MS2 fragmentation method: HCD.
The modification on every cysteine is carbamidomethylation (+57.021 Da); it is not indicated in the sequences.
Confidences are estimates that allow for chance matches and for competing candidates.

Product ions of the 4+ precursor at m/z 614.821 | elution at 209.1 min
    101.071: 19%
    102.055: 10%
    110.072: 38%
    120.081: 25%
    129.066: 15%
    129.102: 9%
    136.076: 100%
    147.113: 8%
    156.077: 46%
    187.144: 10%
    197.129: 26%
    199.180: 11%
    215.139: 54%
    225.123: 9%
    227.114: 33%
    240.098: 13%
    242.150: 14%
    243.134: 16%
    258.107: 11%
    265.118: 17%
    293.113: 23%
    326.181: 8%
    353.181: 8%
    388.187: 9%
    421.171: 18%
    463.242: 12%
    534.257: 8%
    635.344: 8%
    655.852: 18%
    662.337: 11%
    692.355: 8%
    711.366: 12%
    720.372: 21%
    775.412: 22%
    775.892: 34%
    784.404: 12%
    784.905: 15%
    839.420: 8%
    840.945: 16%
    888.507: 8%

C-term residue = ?
Residue: histidine (H).

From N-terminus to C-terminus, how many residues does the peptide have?
Peptide length = 21 residues.

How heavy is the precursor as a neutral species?
From (m/z − 1.00728) × 4 we get 2455.255 Da.

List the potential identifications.
EIYEQLLQEGIDHLLAQHVAH
How sure: 0.99

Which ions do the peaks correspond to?
* 101.071 = imm(Q)
* 102.055 = a1
* 110.072 = imm(H)
* 136.076 = imm(Y)
* 156.077 = y1
* 215.139 = a2
* 225.123 = b2-H2O
* 227.114 = y2
* 240.098 = int EQ-H2O
* 242.150 = int QL
* 243.134 = b2
* 258.107 = int EQ
* 265.118 = int YE-CO
* 293.113 = int YE
* 326.181 = y3
* 388.187 = b3-H2O
* 421.171 = int YEQ
* 463.242 = y4
* 534.257 = int IYEQ
* 655.852 = y12²⁺
* 662.337 = y6
* 711.366 = y13-H2O²⁺
* 720.372 = y13²⁺
* 784.404 = y14²⁺
* 784.905 = y14²⁺ 13C
* 840.945 = y15²⁺
* 888.507 = y8

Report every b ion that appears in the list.
b2.

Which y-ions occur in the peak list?
y1, y2, y3, y4, y6, y8, y12, y13, y14 and y15.

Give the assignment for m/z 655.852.
The identity of the m/z 655.852 peak is y12²⁺: the last 12 residues (GIDHLLAQHVAH), charge 2+.